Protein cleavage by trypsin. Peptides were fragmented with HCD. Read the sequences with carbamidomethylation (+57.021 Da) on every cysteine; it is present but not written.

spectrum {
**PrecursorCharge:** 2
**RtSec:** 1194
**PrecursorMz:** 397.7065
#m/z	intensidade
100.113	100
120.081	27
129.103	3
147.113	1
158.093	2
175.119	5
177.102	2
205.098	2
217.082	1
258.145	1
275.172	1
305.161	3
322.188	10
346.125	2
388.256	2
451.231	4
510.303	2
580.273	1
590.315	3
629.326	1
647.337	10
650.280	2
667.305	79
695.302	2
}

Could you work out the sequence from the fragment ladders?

The uncharged mass of the precursor at m/z 397.7065 (2+) is 793.398 Da.

Reading from the C-terminal end, the y series starts at water plus a proton (19.018):
y1 147.113: +128.095 = K
y2 275.172: +128.059 = Q
y3 388.256: +113.084 = L/I
y5 590.315: +202.059 = a gap that fits A + M, or D + S (order open)
y6 647.337: +57.022 = G
Remainder from the last y ion to MH+: 147.07 = F

Sequence with mass gaps: FG[202.059]LQK. Read L as L or I.

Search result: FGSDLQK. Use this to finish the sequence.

- SD: calculated 202.059, observed 202.059
Calculated mass 793.397 Da; observed 793.398 Da.

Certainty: 0.99
Assigned peaks: 147.113 -> y1+, 275.172 -> y2+, 388.256 -> y3+, 590.315 -> y5+, 647.337 -> y6+, 205.098 -> b2+, 129.103 -> y1-H2O+, 258.145 -> y2-NH3+, 629.326 -> y6-H2O+, 177.102 -> a2+, 120.081 -> imm F